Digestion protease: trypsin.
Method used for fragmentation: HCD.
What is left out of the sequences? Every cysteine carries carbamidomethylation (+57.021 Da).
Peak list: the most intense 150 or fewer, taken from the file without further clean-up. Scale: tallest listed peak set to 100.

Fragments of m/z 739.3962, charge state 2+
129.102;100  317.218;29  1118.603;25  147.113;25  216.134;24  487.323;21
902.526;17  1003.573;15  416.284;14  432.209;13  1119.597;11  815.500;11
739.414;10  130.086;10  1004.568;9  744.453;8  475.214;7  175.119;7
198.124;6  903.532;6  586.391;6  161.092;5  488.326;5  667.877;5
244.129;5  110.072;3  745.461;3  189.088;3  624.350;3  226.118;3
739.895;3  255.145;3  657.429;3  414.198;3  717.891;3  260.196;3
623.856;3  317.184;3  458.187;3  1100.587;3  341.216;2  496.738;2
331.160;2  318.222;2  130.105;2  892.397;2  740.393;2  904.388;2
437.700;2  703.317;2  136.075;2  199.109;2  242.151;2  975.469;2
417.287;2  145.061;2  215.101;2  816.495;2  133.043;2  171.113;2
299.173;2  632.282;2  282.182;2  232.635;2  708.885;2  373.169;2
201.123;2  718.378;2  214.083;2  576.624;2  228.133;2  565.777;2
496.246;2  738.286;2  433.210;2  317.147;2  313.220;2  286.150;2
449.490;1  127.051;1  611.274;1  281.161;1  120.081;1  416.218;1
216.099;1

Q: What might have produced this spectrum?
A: (+43.01)-TSKDTSASAVAVGLK
Estimated confidence: high, 99%

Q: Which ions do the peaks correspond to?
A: y1-H2O 129.10 | y1-NH3 130.09 | y1-H2O iso1 130.11 | b1 145.06 | y1 147.11 | internal TS-CO 161.09 | internal AV 171.11 | internal TS 189.09 | internal SK-H2O 198.12 | b2-H2O 214.08 | internal SK 216.13 | internal AVG 228.13 | internal AVA 242.15 | internal KD 244.13 | y2 260.20 | internal SASA 317.15 | y3 317.22 | y3 iso1 318.22 | internal SKD 331.16 | internal AVAV 341.22 | y4 416.28 | y4 iso1 417.29 | internal SKDT 432.21 | internal SKDT iso1 433.21 | b9-H2O^2+ 437.70 | b4-NH3 458.19 | b4 475.21 | y5 487.32 | y5 iso1 488.33 | y6 586.39 | y13^2+ 623.86 | y7 657.43 | y8 744.45 | y8 iso1 745.46 | y9 815.50 | b9 892.40 | y10 902.53 | y10 iso1 903.53 | y11 1003.57 | y11 iso1 1004.57 | y12-H2O 1100.59 | y12 1118.60 | y12 iso1 1119.60

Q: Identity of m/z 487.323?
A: The m/z 487.323 peak is y5, meaning the last 5 residues (AVGLK), charge 1+.

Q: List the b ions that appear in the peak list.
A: b1, b4 and b9.